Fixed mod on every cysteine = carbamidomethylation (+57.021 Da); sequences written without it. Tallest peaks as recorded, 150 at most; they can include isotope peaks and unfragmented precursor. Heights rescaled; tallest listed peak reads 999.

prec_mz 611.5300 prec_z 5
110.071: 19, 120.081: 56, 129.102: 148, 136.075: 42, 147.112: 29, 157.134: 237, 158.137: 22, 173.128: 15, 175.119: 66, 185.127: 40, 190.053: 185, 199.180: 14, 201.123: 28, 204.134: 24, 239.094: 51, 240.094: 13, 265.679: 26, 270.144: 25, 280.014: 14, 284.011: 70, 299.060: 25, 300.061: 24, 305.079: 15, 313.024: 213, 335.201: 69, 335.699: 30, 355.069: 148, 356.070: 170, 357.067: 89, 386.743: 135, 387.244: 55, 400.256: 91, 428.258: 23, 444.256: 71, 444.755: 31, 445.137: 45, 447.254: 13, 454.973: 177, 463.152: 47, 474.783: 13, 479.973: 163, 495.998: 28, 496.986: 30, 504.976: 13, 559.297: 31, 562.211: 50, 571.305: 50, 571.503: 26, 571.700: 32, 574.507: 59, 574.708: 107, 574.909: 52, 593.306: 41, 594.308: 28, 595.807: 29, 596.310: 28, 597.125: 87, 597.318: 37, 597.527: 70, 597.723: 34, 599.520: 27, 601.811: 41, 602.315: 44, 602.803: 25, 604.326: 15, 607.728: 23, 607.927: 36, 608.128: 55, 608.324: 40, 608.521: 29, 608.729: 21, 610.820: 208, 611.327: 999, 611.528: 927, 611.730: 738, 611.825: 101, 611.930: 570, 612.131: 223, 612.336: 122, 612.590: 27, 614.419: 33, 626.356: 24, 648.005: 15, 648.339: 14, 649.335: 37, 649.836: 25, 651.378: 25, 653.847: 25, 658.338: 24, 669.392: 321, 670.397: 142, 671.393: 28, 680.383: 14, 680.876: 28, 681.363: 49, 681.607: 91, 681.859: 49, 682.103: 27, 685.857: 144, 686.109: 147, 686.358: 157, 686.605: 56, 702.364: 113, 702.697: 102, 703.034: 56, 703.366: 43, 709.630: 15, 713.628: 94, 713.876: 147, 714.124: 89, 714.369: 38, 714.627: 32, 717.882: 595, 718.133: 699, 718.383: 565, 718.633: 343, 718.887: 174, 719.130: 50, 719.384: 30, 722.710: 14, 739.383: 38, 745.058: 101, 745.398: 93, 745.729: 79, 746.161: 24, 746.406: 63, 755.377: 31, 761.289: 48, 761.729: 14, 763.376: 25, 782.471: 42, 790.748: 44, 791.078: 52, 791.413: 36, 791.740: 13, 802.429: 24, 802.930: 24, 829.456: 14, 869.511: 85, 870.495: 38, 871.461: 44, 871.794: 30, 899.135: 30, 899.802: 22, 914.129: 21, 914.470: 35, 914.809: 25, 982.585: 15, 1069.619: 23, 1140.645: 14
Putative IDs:
- AIKEQ[Deamidated]LHKYVRELEQANDDLERAKR - likely, 70%
- AIKEQLHKYVRELEQANDDLERAKR as its M+1 isotope - long shot, 25%
The extra dalton could be deamidation or an isotope peak.
Observed mass: 3052.614 Da
Fragment annotation for the leading candidate: parent⁵⁺ at 611.528 | parent⁵⁺ iso1 at 611.730 | parent⁵⁺ iso2 at 611.930 | a2 at 157.134 | parent⁵⁺ iso3 at 612.131 | y6²⁺ at 386.743 | y17³⁺ at 702.364 | y17³⁺ iso1 at 702.697 | y18³⁺ at 745.058 | y18³⁺ iso1 at 745.398 | y18³⁺ iso2 at 745.729 | y7²⁺ at 444.256 | y1 at 175.119 | y17³⁺ iso2 at 703.034 | y6²⁺ iso1 at 387.244 | parent-NH3⁵⁺ at 608.128 | y19³⁺ iso1 at 791.078 | b5 at 571.305 | y21³⁺ at 871.461 | y19³⁺ at 790.748 | y17³⁺ iso3 at 703.366 | immonium Y at 136.075 | b2 at 185.127 | parent-NH3⁵⁺ iso1 at 608.324 | y24⁵⁺ at 597.318 | y11-H2O²⁺ at 649.335 | y19³⁺ iso2 at 791.413 | parent-H2O⁵⁺ at 607.927 | y7²⁺ iso1 at 444.755 | y21³⁺ iso1 at 871.794 | parent-NH3⁵⁺ iso2 at 608.521 | y4²⁺ at 265.679 | y11-H2O²⁺ iso1 at 649.836 | y11²⁺ at 658.338 | a2 iso1 at 158.137 | immonium H at 110.071 | y16³⁺ at 648.005 | y16³⁺ iso1 at 648.339

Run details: Sample from Homo sapiens. The peptides come from proteins digested with trypsin. Precursors were fragmented using HCD.